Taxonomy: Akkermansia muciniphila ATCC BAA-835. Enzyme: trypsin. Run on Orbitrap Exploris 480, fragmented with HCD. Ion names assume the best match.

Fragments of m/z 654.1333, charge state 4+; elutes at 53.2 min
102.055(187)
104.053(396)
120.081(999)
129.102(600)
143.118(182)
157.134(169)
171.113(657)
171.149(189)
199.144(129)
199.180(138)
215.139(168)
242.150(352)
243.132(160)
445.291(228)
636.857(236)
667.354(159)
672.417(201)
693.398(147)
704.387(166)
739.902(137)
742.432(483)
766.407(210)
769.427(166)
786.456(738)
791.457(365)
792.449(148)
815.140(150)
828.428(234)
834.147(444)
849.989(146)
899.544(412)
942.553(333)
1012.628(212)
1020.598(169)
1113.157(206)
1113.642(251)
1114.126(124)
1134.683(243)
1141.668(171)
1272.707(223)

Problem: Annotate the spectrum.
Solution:
445.291: y_4
672.417: y_6 +NI
786.456: y_7 +N
899.544: y_8 +I
1012.628: y_9 +L
1141.668: y_10 +E
1272.707: y_11 +M
636.857: y_11++
693.398: y_12++ +I
849.989: y_15++ +TVL
942.553: y_17++ +GK
1020.598: y_19++ +GV
1113.157: y_22++ +GGA
742.432: y_22+++
791.457: y_23+++ +F
815.140: y_24+++ +A
834.147: y_25+++ +G
171.113: b_2 +IG
242.150: b_3 +A
769.427: y_7-NH3
792.449: b_17-H2O++
143.118: a_2
215.139: internal-EL-CO
243.132: internal-EL
102.055: Imm-E
104.053: Imm-M
120.081: Imm-F

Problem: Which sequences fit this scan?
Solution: IGAFGGAGVGKTVLIMELINNIAKAR
Confidence: 90%

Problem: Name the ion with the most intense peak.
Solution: m/z 120.081 represents Imm-F, namely the immonium ion of phenylalanine.

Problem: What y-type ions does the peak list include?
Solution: y4, y6, y7, y8, y9, y10, y11, y12, y15, y17, y19, y22, y23, y24 and y25.